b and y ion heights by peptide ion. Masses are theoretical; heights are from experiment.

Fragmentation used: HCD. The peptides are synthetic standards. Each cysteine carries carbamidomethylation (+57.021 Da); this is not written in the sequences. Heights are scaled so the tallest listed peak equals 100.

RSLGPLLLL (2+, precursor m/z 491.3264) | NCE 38
132.10	12	y1
245.19	21	y2
256.15	7	b5^2+
312.70	1	b6^2+
357.22	1	b3
414.25	32	b4
511.30	3	b5
624.38	100	b6
737.47	86	b7
850.55	7	b8

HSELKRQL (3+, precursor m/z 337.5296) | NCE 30
132.10	10	y1
225.10	90	b2
260.16	5	y2
272.68	39	y4^2+
329.22	51	y5^2+
354.14	95	b3
376.21	34	b6^2+
416.26	85	y3
437.26	32	y7^2+
440.24	34	b7^2+
467.22	17	b4
544.36	100	y4
657.44	27	y5

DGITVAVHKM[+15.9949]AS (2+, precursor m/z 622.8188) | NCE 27
106.05	2	y1
173.06	4	b2
177.09	4	y2
286.14	43	b3
324.12	14	y3
380.19	5	y7^2+
387.19	51	b4
429.73	10	y8^2+
452.22	30	y4
480.25	96	y9^2+
486.26	11	b5
534.78	18	b10^2+
536.79	15	y10^2+
557.29	20	b6
565.31	44	y11^2+
570.30	62	b11^2+
589.28	57	y5
656.36	7	b7
688.34	39	y6
759.38	100	y7
793.42	12	b8
858.45	49	y8
921.52	21	b9
959.50	82	y9

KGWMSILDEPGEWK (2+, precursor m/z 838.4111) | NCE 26
333.19	80	y2
616.31	100	y5
703.36	40	b6
745.35	60	y6
816.44	40	b7
860.38	20	y7
931.47	60	b8
973.46	40	y8
1060.51	60	b9
1173.58	40	y10
1343.63	60	b12

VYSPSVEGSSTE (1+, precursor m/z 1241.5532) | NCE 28
249.11	3	y2
263.14	4	b2
350.17	9	b3
534.26	6	b5
609.24	25	y6
633.32	19	b6
708.30	11	y7
762.37	18	b7
819.39	8	b8
892.39	100	y9
906.42	11	b9
979.42	39	y10
993.45	4	b10
1094.50	5	b11

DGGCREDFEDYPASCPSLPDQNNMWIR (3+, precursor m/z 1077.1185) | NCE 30
175.12	10	y1
288.20	7	y2
474.28	9	y3
546.21	2	b5
587.28	26	y9^2+
591.21	7	b10^2+
605.32	4	y4
643.82	6	y10^2+
672.74	5	b11^2+
675.25	4	b6
721.27	5	b12^2+
735.86	18	y12^2+
756.79	3	b13^2+
790.28	8	b7
800.30	3	b14^2+
815.88	3	y13^2+
833.41	7	y6
880.32	2	b15^2+
937.35	6	b8
943.44	10	y16^2+
961.47	17	y7
1066.39	8	b9
1076.49	6	y8
1173.55	100	y9
1181.42	36	b10
1286.63	6	y10
1344.48	43	b11
1373.66	4	y11
1470.72	32	y12
1512.57	6	b13
1599.60	3	b14
1630.75	3	y13
1759.63	3	b15